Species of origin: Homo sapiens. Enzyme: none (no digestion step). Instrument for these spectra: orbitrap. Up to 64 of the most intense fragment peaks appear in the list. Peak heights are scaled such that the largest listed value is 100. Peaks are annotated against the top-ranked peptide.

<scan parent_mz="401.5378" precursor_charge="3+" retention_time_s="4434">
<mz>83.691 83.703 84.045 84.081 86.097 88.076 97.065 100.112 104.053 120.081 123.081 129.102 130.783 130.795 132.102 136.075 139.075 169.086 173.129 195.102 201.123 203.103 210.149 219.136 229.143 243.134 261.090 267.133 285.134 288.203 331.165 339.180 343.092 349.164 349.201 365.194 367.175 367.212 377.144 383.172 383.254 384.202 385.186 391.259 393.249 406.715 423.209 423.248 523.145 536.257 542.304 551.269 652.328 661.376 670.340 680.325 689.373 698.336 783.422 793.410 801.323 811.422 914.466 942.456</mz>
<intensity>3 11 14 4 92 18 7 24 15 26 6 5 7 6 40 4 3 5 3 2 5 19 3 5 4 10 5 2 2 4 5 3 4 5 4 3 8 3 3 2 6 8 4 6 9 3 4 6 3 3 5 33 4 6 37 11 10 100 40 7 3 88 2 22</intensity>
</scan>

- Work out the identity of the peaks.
  698.336 (b5), 86.097 (imm(L/I)), 811.422 (b6), 132.102 (y1), 783.422 (a6), 670.340 (a5), 551.269 (b4), 120.081 (imm(F)), 942.456 (b7), 203.103 (b3-H2O++), 104.053 (imm(M)), 84.045 (imm(E-H2O)), 680.325 (b5-H2O), 243.134 (y2-H2O), 793.410 (b6-H2O), 261.090 (int ME), 423.209 (b3), 536.257 (b8++), 267.133 (b4-H2O++), 914.466 (a7)

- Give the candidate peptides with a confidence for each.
  ERHQFLMEL
Match confidence: 99%

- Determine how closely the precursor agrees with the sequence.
  The theoretical m/z is 401.5377, which gives an error of +0.2 ppm.

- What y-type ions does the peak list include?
  y1.